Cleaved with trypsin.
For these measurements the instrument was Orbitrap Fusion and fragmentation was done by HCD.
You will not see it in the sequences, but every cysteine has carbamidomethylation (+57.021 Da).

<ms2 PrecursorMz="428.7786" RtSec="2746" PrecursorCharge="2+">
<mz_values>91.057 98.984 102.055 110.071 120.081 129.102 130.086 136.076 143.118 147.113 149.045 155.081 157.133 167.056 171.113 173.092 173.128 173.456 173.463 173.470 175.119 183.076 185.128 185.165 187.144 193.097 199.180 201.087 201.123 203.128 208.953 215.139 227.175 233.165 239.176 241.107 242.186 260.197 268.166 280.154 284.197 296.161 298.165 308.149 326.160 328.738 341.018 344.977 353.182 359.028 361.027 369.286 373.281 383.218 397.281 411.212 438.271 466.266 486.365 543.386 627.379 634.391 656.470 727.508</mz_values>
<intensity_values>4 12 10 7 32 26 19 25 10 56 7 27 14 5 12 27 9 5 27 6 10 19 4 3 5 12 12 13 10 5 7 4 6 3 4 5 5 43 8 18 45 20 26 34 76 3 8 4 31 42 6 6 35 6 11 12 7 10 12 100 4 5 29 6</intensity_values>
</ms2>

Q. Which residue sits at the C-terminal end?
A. Lysine, written K.

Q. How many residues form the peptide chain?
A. Peptide length = 8 residues.

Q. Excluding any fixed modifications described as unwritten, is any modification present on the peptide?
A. Nope.

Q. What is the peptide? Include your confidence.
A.
#1 EALGLLLK [99%]

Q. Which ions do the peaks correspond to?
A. 102.055 a_1+; 129.102 y_1-H2O+; 130.086 y_1-NH3+; 143.118 int(LG-CO); 147.113 y_1+; 157.133 int(AL-CO); 171.113 int(LG); 173.092 a_2+; 183.076 b_2-H2O+; 185.128 int(AL); 199.180 int(LL-CO); 201.087 b_2+; 227.175 int(LL); 242.186 y_2-H2O+; 260.197 y_2+; 284.197 int(LGL); 296.161 b_3-H2O+; 328.738 y_6++; 353.182 b_4-H2O+; 373.281 y_3+; 397.281 int(LGLL); 466.266 b_5-H2O+; 486.365 y_4+; 543.386 y_5+; 656.470 y_6+; 727.508 y_7+

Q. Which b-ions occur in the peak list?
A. b2.

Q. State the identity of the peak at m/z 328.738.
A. The peak at m/z 328.738 comes from y_6++, that is, the last 6 residues (LGLLLK), charge 2+.

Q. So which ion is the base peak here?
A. m/z 543.386 is identified as y_5+, representing the last 5 residues (GLLLK), charge 1+.